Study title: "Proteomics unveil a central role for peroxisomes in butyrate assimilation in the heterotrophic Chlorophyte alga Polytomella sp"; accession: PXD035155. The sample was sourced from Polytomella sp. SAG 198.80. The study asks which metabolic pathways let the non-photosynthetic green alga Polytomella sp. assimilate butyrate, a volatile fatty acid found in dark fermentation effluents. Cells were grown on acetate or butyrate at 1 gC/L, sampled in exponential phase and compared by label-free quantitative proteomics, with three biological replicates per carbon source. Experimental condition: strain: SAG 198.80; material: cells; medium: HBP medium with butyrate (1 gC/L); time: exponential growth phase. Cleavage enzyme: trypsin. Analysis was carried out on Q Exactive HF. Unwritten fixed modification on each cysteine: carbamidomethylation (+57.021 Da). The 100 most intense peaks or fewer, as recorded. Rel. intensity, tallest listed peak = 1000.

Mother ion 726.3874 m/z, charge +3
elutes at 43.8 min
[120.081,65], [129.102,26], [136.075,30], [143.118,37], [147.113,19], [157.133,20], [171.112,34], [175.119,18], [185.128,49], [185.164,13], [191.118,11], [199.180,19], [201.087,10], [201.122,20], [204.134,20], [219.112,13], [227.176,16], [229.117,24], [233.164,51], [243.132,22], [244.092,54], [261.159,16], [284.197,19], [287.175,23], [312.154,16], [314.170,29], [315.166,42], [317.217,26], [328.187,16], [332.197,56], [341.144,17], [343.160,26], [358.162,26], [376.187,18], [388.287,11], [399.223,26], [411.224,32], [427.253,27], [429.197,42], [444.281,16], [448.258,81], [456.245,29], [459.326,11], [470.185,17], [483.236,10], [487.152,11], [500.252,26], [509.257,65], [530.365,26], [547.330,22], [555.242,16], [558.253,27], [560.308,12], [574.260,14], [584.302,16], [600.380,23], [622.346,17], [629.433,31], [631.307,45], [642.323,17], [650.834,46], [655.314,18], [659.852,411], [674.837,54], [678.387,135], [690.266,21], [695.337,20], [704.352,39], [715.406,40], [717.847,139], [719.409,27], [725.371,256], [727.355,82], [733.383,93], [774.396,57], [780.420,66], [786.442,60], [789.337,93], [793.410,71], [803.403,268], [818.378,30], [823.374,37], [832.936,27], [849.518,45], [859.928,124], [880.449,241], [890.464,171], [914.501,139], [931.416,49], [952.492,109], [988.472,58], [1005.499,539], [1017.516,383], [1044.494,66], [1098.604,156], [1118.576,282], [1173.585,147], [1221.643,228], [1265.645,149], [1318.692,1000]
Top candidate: AVLDLEAFPGGEEGYVAALKK [very high, 99%]
Formula: C100H157N23O31
Calculated monoisotopic mass: 2176.1416 Da
Backbone bonds with an ion: 12 of 20
From protein: DNA polymerase phi subunit (PPAR00522_LOCUS9923, A0A7S0UW32)
Residues the ladder does not order: A1-V2, L5-A7, G10-E13, G14-Y15, L19-K20
Peak labels:
y1 +K	147.11
y3 +LK	388.29
y4 +A	459.33
y5 +A	530.37
y6 +V	629.43
y8 +GY	849.52
y12	1221.64
y13 +P	1318.69
y13++	659.85
y14++ +F	733.38
b2 +AV	171.11
b3 +L	284.20
b4 +D	399.22
y1-H2O	129.10
a2	143.12
internal GGE	244.09
internal LEA	314.17
internal VLD	328.19
internal PGGE	341.14
internal DLE	358.16
internal DLEA	429.20
internal PGGEE	470.19
imm(F)	120.08
imm(Y)	136.08